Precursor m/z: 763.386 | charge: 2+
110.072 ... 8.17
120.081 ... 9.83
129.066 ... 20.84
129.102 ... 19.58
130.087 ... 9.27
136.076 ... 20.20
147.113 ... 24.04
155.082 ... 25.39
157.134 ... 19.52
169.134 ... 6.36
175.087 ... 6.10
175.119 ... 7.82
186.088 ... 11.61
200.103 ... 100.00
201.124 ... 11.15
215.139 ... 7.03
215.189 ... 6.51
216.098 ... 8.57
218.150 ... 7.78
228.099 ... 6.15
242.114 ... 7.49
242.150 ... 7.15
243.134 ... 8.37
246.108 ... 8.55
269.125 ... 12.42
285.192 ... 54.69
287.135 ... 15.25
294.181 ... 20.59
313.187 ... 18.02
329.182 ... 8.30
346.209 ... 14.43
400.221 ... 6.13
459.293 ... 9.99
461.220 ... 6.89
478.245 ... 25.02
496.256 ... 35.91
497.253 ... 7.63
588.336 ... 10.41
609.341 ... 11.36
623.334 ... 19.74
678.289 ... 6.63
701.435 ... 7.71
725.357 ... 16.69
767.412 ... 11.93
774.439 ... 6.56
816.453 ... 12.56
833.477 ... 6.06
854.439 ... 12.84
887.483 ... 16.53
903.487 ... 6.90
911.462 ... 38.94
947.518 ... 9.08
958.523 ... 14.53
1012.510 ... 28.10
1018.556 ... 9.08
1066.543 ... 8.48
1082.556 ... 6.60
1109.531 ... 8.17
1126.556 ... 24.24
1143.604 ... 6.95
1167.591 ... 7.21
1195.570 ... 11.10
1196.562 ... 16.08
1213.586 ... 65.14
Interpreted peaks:
ion	m/z
Imm-F	120.081
b(2)	129.066
y(1)-18	129.102
y(1)-17	130.087
y(1)	147.113
b(3)	200.103
int(IS)	201.124
int(TI)	215.139
int(NT)	216.098
int(TGS-18)	228.099
int(GAI)	242.150
int(TGS)	246.108
a(4)	285.192
y(2)	294.181
b(4)	313.187
int(GAIS)	329.182
b(5)	400.221
y(3)-18	478.245
y(3)	496.256
y(4)	609.341
y(6)	767.412
y(7)	854.439
y(8)	911.462
y(9)	1012.510
y(10)-17	1109.531
y(10)	1126.556
y(11)-18	1195.570
y(11)-17	1196.562
y(11)	1213.586
Sequences that fit:
1. AGAISNTGSGTIW[+15.9949]FK [more likely than not]

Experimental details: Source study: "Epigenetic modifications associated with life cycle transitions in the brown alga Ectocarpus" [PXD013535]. Species sampled: Ectocarpus siliculosus. Sample details: strain: Ec32; material: histones from isolated nuclei; extract: acid-extracted histones, SDS-PAGE gel band, protease digest. The protease used was trypsin. Fragment spectra were generated by HCD and measured on Q Exactive HF-X.